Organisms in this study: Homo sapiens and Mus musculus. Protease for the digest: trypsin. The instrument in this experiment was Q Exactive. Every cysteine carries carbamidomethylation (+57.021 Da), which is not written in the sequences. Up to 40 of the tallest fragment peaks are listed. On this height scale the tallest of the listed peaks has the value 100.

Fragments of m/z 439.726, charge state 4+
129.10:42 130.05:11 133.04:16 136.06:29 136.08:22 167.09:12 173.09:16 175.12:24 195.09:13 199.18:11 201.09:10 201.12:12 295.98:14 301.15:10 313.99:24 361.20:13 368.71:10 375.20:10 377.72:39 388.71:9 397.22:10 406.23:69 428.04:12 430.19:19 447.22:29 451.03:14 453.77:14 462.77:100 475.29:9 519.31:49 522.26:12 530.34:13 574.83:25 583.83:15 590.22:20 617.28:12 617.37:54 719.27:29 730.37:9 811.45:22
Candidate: KGDECELLGHSKNIR
How sure: firm
Modifications: only the fixed ones; Explained intensity: 64%; Bond coverage: 10 of 14; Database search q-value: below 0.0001; From protein: Elongation factor Tu, mitochondrial (TUFM, P49411); Measured neutral mass: 1754.875 Da; Residues the ladder does not order: K1-D3, K12-I14
Peak annotations:
imm C(cam): 133.04
internal GH-CO: 167.09
y1: 175.12
internal GH: 195.09
b3: 301.15
y6-H2O^2: 368.71
y6^2: 377.72
y7-H2O^2: 397.22
y7^2: 406.23
b4: 430.19
y8-H2O^2: 453.77
y8^2: 462.77
y9^2: 519.31
y4: 530.34
y10-H2O^2: 574.83
y10^2: 583.83
b5: 590.22
y5: 617.37
b6: 719.27
y7: 811.45